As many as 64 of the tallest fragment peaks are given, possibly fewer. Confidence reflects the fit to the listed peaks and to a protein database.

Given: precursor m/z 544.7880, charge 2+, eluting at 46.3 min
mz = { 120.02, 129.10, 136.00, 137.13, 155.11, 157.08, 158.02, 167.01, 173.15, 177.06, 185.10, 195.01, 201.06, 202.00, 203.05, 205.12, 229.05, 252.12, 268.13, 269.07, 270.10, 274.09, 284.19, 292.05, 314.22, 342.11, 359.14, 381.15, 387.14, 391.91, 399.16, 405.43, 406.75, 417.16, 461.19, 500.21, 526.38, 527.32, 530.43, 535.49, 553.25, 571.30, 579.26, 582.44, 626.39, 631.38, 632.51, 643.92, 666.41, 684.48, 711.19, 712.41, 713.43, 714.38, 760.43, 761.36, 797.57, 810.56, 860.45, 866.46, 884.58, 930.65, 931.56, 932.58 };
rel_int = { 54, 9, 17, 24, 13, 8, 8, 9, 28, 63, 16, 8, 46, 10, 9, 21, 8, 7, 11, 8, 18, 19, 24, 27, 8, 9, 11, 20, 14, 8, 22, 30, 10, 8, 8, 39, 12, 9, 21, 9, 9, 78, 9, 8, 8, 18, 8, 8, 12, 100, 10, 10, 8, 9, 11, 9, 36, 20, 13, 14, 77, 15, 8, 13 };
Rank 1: GFSLLATEDK[Label:13C(6)15N(2)]
ID confidence: near certain, 99%
Also possible: none found
Modifications: a heavy SILAC label on K10
Calculated monoisotopic mass: 1087.5641 Da
Precursor error: -2.4 ppm
Matched intensity: 57%
Cleavages seen: 8 of 9
Protein: Poly [ADP-ribose] polymerase 1 (PARP1, P09874)
Position in protein: 183-192
Taxon: Homo sapiens
Observed mass: 1087.561 Da
Labelled peaks: 155.11 = y1 +K[Label:13C(6)15N(2)], 270.10 = y2 +D, 399.16 = y3 +E, 500.21 = y4 +T, 571.30 = y5 +A, 684.48 = y6 +L, 797.57 = y7 +L, 884.58 = y8 +S, 205.12 = b2 +GF, 292.05 = b3 +S, 405.43 = b4 +L, 137.13 = y1-H2O, 252.12 = y2-H2O, 381.15 = y3-H2O, 553.25 = y5-H2O, 666.41 = y6-H2O, 866.46 = y8-H2O, 274.09 = b3-H2O, 387.14 = b4-H2O, 177.06 = a2, 120.02 = F immonium

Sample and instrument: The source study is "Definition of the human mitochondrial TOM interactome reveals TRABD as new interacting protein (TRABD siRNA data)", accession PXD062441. The sample was prepared from Homo sapiens. The digestion used trypsin. Fragmentation: HCD; instrument: Orbitrap Ascend. Fragments were measured at unit resolution, so match them within 0.5 m/z.